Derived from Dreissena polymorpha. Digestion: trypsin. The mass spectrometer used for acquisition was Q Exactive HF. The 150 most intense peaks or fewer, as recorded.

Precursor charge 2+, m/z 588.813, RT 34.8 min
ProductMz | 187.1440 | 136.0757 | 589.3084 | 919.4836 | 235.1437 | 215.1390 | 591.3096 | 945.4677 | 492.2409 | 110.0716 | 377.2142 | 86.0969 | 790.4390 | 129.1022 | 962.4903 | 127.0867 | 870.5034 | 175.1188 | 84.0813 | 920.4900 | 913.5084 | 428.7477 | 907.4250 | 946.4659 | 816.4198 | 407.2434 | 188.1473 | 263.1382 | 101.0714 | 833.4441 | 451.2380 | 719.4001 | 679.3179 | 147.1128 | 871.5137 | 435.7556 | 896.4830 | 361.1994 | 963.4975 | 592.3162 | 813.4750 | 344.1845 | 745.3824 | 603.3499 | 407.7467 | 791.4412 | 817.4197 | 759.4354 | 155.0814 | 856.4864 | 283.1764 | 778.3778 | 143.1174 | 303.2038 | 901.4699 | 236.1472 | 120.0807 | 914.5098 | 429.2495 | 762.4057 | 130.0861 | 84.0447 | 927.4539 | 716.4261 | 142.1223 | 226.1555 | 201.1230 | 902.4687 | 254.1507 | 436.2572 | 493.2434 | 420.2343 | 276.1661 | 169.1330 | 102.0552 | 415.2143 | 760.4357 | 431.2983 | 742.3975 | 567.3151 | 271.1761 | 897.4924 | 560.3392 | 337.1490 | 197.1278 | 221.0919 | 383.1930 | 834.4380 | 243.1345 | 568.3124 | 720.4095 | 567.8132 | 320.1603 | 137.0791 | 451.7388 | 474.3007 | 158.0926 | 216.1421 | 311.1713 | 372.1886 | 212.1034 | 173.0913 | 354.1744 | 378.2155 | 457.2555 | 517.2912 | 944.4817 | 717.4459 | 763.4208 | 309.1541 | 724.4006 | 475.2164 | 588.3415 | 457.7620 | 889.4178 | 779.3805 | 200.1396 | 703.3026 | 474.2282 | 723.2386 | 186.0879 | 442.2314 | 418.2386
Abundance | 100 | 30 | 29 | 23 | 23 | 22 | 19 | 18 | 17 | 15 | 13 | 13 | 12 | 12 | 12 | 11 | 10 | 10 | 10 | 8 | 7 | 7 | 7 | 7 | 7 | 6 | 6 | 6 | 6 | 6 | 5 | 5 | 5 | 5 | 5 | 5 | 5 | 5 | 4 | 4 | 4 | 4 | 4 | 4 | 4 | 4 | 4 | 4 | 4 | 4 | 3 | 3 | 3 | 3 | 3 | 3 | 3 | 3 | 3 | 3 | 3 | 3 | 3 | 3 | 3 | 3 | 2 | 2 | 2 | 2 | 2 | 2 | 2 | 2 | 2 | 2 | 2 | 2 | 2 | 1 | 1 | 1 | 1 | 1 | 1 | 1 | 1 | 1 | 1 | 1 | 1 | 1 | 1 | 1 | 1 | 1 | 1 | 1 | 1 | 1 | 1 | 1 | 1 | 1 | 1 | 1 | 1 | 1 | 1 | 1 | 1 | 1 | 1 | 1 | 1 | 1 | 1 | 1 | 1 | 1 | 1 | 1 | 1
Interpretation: TIEAK(carb)VDTTR 0.90
Mods: carbamylation on K5
Molecular formula: C48H85N15O19
Calculated mass: 1175.6146 Da
Backbone bonds with an ion: 8 of 9
Peak assignments: y1 = 175.1188, y2 = 276.1661, y3 = 377.2142, y4 = 492.2409, y5 = 591.3096, y6 = 762.4057, y7 = 833.4441, y8 = 962.4903, b2 = 215.1390, b3 = 344.1845, b4 = 415.2143, b8 = 901.4699, b8 2+ = 451.2380, y1-NH3 = 158.0926, y4-H2O = 474.2282, y4-NH3 = 475.2164, y6-NH3 = 745.3824, y7-NH3 = 816.4198, y8-H2O = 944.4817, y8-NH3 = 945.4677, b2-H2O = 197.1278, b8-H2O 2+ = 442.2314, a2 = 187.1440, internal-IE = 243.1345, internal-K(carb)V = 271.1761, internal-EAK(carb)-H2O = 354.1744, internal-EAK(carb) = 372.1886, imm(E-H2O) = 84.0447, imm(L/I) = 86.0969, imm(E) = 102.0552, a2 iso1 = 188.1473, b2 iso1 = 216.1421, y3 iso1 = 378.2155, b8 2+ iso1 = 451.7388, y4 iso1 = 493.2434, y5 iso1 = 592.3162, y7-NH3 iso1 = 817.4197, b8 iso1 = 902.4687, y8-NH3 iso1 = 946.4659, y8 iso1 = 963.4975